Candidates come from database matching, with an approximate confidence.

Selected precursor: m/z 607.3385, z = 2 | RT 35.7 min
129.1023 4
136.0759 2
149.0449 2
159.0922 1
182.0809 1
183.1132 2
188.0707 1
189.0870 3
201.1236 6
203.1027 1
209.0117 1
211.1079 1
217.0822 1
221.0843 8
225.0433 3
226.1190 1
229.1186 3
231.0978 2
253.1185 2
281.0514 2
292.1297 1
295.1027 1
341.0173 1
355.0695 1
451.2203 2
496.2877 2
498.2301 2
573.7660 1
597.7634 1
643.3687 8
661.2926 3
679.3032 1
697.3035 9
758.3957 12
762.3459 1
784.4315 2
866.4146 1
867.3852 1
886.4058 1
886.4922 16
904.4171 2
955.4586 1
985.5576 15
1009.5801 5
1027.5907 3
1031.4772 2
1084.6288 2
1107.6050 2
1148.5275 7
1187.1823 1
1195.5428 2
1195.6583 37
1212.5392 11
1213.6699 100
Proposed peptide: EVVKDGRPKW [0.99]
Theoretical neutral mass: 1212.6615 Da
Share of listed intensity explained: 56%
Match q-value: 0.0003
Protein: Protein PRRC2B (PRRC2B, Q5JSZ5)
Protein positions: 395-404
Protein's organism: Homo sapiens
Precursor neutral mass: 1212.662 Da
Stretches of unproven order: G6-R7, P8-K9
Ion assignments: 159.0922 -> Imm-W, 201.1236 -> a2, 211.1079 -> b2-H2O, 229.1186 -> b2, 496.2877 -> b9-H2O++, 643.3687 -> y5, 758.3957 -> y6, 784.4315 -> b7, 886.4922 -> y7, 985.5576 -> y8, 1009.5801 -> b9, 1084.6288 -> y9, 1213.6699 -> precursor

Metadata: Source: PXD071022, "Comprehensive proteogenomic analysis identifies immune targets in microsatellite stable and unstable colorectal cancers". The sample was prepared from Homo sapiens. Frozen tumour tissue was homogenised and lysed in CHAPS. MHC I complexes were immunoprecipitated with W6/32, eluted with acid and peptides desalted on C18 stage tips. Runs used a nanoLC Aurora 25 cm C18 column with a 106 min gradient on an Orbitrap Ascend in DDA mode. Recorded for this sample: material: primary tumor tissue (large intestine); clinical group: colorectal adenocarcinoma; extract: HLA class I peptides (W6/32 immunoprecipitation). The samples were not digested with a protease. Tandem mass spectra were obtained on Orbitrap Ascend.